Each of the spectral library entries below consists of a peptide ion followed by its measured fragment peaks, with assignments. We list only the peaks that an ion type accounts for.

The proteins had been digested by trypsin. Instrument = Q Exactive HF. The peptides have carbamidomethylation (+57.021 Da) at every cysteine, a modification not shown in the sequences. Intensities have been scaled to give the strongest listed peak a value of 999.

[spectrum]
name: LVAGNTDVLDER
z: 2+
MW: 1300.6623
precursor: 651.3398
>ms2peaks
171.113,21 internal VA
175.118,182 y1
185.164,999 a2
213.159,411 b2
228.134,25 internal VAG
243.109,36 internal AGN
273.121,33 internal GNT
284.196,30 b3
304.161,584 y2
419.187,95 y3
532.275,151 y4
631.337,284 y5
746.367,149 y6
961.456,44 y8
1018.470,337 y9
1071.504,44 y10-H2O
1072.490,49 y10-NH3
1089.512,737 y10
Estimated confidence: 99%

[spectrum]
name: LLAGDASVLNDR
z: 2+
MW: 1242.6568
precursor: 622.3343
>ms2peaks
157.133,49 internal LA-CO
159.075,12 internal AS
175.118,232 y1
185.128,40 internal LA
199.180,835 a2
227.174,471 b2
228.133,12 internal LN
242.148,15 internal LAG
244.092,121 internal AGD
273.118,18 y2-NH3
290.145,37 y2
298.211,18 b3
315.129,31 internal AGDA
357.177,33 internal LAGD
387.160,53 y3-NH3
404.186,68 y3
470.264,12 b5
500.245,48 y4-NH3
517.271,218 y4
616.339,140 y5
703.370,327 y6
757.387,15 y7-NH3
774.406,422 y7
889.435,134 y8
928.448,19 y9-H2O
946.455,417 y9
999.485,46 y10-H2O
1000.468,60 y10-NH3
1017.492,999 y10
1130.575,60 y11
Estimated confidence: 99%